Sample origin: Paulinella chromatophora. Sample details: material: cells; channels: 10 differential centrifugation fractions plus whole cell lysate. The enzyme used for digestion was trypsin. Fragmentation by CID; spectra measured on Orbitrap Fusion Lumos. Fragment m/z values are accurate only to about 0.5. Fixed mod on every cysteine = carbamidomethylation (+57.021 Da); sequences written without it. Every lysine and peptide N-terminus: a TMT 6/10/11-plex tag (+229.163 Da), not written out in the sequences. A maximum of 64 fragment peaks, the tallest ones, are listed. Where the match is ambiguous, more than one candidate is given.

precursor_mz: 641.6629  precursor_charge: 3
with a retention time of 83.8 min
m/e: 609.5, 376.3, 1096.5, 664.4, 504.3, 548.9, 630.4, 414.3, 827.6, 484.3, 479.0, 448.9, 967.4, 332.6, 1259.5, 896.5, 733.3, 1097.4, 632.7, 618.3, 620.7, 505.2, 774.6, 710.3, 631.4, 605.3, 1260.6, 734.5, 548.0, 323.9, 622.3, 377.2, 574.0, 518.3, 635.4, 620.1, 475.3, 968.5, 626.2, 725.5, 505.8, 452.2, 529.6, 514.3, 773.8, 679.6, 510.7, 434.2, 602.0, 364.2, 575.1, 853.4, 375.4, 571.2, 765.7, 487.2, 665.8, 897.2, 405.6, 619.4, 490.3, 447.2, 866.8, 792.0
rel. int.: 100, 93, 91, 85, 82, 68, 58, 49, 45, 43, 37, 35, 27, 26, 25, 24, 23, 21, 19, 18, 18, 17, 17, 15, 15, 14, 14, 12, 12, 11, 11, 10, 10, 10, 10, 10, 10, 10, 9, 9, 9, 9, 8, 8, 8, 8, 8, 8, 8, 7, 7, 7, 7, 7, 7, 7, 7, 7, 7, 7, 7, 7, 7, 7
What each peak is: 376.3: y1, 504.3: y2, 664.4: y3, 332.6: y3++, 827.6: y4, 414.3: y4++, 479.0: y5++, 514.3: y6++, 733.3: b4, 896.5: b5, 448.9: b5++, 967.4: b6, 484.3: b6++, 1096.5: b7, 548.9: b7++, 1259.5: b8, 630.4: b8++, 710.3: b9++, 774.6: b10++, 475.3: b6-H2O++, 377.2: y1 13C, 505.2: y2 13C, 734.5: b4 13C, 968.5: b6 13C, 1097.4: b7 13C, 1260.6: b8 13C
Interpretation: INFEYAEYCQK 0.99
PTMs: only the fixed ones; Formula: C82[13C]8H133N17[15N]2O25S; Calculated monoisotopic mass: 1921.9650 Da; Precursor mass error: +1.0 ppm; Intensity explained: 68%; Bond coverage: 7 of 10; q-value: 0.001; Neutral mass: 1921.967 Da